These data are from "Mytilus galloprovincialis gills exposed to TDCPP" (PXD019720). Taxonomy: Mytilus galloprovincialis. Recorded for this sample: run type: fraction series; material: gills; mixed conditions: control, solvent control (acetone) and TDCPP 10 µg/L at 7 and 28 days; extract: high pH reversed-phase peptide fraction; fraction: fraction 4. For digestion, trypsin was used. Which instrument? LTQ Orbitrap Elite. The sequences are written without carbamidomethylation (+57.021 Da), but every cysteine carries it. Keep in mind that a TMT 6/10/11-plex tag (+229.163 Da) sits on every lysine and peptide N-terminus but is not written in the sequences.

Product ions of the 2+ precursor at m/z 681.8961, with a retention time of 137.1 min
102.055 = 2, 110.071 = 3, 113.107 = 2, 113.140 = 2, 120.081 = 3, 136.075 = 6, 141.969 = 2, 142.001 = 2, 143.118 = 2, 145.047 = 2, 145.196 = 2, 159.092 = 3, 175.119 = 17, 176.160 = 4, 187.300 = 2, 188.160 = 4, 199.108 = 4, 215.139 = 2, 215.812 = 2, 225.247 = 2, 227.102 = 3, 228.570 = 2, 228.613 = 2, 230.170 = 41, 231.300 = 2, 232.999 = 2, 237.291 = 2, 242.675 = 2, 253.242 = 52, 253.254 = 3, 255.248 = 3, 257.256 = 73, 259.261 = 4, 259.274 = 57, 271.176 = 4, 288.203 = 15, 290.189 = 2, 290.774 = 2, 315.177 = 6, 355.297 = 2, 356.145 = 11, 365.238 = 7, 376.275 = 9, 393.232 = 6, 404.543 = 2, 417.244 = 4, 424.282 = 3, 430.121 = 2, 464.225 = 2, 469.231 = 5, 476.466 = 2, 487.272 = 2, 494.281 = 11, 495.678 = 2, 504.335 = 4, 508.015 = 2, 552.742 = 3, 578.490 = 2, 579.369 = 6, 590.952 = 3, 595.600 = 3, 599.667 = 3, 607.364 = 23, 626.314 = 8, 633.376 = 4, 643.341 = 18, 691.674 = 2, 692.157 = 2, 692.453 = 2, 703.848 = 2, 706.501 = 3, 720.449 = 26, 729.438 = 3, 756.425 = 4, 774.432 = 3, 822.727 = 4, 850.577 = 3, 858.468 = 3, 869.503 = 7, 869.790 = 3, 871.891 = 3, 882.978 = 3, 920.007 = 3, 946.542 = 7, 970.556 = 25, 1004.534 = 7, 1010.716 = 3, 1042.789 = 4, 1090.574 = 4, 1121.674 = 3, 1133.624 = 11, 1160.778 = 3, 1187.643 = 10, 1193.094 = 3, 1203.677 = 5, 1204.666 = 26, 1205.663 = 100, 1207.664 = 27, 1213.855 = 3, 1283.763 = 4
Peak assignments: 175.12 y1+, 288.20 y2+, 417.24 y3+, 643.34 y5+, 756.43 y6+, 869.50 y7+, 970.56 y8+, 393.23 b1+, 494.28 b2+, 607.36 b3+, 720.45 b4+, 946.54 b6+, 271.18 y2-NH3+, 626.31 y5-NH3+, 365.24 a1+, 579.37 a3+, 692.45 a4+, 356.15 internal PEE, 469.23 internal IPEE, 102.06 immonium E, 136.08 immonium Y, 230.17 whole tag
Shortlist:
1) YTLIPEEIR (99%)
Elemental formula: C60[13C]4H104N13[15N]O18 | Precursor error: +1.4 ppm | Backbone bonds with an ion: 7 of 8 | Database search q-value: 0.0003 | Protein match: Aminopeptidase (MGAL_10B092216A, A0A8B6HNS1) | Protein positions: 830-838 | Species: Mytilus galloprovincialis | Neutral mass: 1361.778 Da | Residues the ladder does not order: P5-E6